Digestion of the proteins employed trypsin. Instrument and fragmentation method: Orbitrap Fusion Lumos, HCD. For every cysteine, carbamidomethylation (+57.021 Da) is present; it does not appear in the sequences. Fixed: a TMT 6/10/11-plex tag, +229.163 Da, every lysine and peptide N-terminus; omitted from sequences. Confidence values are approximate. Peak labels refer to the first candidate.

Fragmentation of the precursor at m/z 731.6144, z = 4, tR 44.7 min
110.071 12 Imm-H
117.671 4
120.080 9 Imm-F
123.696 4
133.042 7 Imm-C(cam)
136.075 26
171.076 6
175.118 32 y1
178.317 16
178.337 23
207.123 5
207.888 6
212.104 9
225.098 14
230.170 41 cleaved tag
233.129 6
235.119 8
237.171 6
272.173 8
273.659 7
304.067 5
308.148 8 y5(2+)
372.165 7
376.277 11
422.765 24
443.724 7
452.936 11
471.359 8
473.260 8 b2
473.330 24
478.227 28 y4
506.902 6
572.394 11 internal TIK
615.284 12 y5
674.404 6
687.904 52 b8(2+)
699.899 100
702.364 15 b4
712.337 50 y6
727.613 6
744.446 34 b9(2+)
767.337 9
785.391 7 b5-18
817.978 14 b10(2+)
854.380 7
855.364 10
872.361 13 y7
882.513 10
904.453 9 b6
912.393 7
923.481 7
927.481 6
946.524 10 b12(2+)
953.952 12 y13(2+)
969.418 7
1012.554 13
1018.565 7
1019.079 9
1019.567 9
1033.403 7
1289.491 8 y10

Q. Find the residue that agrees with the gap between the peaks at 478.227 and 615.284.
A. The match is histidine (H): gap 137.057, residue mass 137.059.

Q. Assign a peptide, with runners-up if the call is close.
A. ENTQTTIKLFQECCPHSTDR (99%)

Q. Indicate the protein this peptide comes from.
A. Heterogeneous nuclear ribonucleoprotein K (HNRNPK, P61978), residues 172 to 191.

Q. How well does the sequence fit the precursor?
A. Theoretical m/z = 731.6165, thus error = -2.9 ppm.